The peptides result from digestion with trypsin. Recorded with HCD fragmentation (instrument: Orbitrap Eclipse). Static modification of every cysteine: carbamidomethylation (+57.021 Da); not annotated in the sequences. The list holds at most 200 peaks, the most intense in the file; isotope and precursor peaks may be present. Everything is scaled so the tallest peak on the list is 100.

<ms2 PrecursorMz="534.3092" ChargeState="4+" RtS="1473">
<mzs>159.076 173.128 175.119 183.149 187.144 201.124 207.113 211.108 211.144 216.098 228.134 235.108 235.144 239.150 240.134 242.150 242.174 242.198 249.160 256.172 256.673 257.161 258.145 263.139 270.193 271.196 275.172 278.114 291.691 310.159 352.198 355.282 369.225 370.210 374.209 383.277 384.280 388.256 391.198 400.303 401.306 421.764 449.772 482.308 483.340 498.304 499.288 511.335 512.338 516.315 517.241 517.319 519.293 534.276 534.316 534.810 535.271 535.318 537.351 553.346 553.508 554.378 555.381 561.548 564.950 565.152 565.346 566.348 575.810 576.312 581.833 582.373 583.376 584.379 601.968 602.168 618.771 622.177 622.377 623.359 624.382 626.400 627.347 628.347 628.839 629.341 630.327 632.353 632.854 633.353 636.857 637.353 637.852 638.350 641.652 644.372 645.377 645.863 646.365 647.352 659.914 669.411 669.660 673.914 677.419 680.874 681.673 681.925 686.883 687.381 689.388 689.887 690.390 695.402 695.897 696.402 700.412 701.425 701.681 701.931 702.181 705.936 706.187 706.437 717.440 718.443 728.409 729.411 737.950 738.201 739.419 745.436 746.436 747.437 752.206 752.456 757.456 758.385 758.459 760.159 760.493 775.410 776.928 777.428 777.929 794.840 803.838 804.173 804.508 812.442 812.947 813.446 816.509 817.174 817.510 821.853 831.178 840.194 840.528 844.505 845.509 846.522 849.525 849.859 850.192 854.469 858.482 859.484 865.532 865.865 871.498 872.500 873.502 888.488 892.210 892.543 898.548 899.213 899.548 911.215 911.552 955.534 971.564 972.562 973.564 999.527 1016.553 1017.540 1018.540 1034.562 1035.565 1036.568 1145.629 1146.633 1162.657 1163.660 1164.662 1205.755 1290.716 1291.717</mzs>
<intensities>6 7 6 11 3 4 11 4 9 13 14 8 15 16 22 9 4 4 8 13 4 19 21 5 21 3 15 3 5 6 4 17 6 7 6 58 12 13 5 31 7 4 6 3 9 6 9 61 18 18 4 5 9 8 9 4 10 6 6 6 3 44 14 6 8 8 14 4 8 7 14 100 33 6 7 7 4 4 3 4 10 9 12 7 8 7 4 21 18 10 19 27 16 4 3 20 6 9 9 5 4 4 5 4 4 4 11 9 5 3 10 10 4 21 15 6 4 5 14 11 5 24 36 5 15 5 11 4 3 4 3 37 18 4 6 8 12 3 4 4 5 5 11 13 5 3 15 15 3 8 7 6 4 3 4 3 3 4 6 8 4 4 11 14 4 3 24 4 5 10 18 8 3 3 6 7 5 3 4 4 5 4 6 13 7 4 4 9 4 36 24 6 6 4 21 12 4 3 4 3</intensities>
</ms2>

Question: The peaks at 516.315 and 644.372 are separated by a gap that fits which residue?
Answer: With a residue mass of 128.059, glutamine (Q) matches the gap of 128.057.

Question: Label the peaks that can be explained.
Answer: AY-CO internal = 207.113; VQ internal = 228.134; AY internal = 235.108; YV-CO internal = 235.144; IQ internal = 242.150; a2 = 242.198; b4++ = 256.172; b4++ iso1 = 256.673; y2-H2O = 257.161; y2-NH3 = 258.145; YV internal = 263.139; b2 = 270.193; b2 iso1 = 271.196; y2 = 275.172; YN internal = 278.114; b5++ = 291.691; a3 = 355.282; LQQ internal = 370.210; b3 = 383.277; b3 iso1 = 384.280; y3 = 388.256; YVQ internal = 391.198; a4 = 483.340; y4-H2O = 498.304; y4-NH3 = 499.288; b4 = 511.335; b4 iso1 = 512.338; y4 = 516.315; y4 iso1 = 517.319; YVQK internal = 519.293; a5 = 554.378; a5 iso1 = 555.381; b5-NH3 = 565.346; b5-NH3 iso1 = 566.348; y9++ = 581.833; b5 = 582.373; b5 iso1 = 583.376; b5 iso2 = 584.379; b10-H2O++ = 623.359; y5-NH3 = 627.347; y5-NH3 iso1 = 628.347; y10-NH3++ = 637.353; y10-NH3++ iso1 = 637.852; y10-NH3++ iso2 = 638.350; y5 = 644.372; y5 iso1 = 645.377; y10++ = 645.863; y10++ iso1 = 646.365; b11-NH3++ = 680.874; y11-NH3++ = 686.883; y11-NH3++ iso1 = 687.381; b11++ = 689.388; b11++ iso1 = 689.887; b11++ iso2 = 690.390; y11++ = 695.402; y11++ iso1 = 695.897; y11++ iso2 = 696.402; a6 = 717.440; a6 iso1 = 718.443; b6-NH3 = 728.409; b6-NH3 iso1 = 729.411; b6 = 745.436; b6 iso1 = 746.436; b6 iso2 = 747.437; y6 = 757.456; y6 iso1 = 758.459; y12++ = 776.928; y12++ iso1 = 777.428; y12++ iso2 = 777.929; y13++ = 812.442; y13++ iso1 = 812.947; y13++ iso2 = 813.446; a7 = 816.509; a7 iso1 = 817.510; b7 = 844.505; b7 iso1 = 845.509; y7-NH3 = 854.469; y7 = 871.498; y7 iso1 = 872.500; y7 iso2 = 873.502; b8-NH3 = 955.534; b8 = 972.562; b8 iso1 = 973.564; y8-NH3 = 1017.540; y8-NH3 iso1 = 1018.540; y8 = 1034.562; y8 iso1 = 1035.565; y8 iso2 = 1036.568; y9-NH3 = 1145.629; y9-NH3 iso1 = 1146.633; y9 = 1162.657; y9 iso1 = 1163.660; y9 iso2 = 1164.662; y10 = 1290.716; y10 iso1 = 1291.717

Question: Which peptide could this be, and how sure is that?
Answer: RLIQAYVQKYNLQQLQK
Match probability: 99%

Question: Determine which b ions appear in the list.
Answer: b2, b3, b4, b5, b6, b7, b8 and b11.

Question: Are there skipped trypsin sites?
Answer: 2; cleavage was missed after R1 and K9.

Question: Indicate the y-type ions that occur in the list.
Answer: y2, y3, y4, y5, y6, y7, y8, y9, y10, y11, y12 and y13.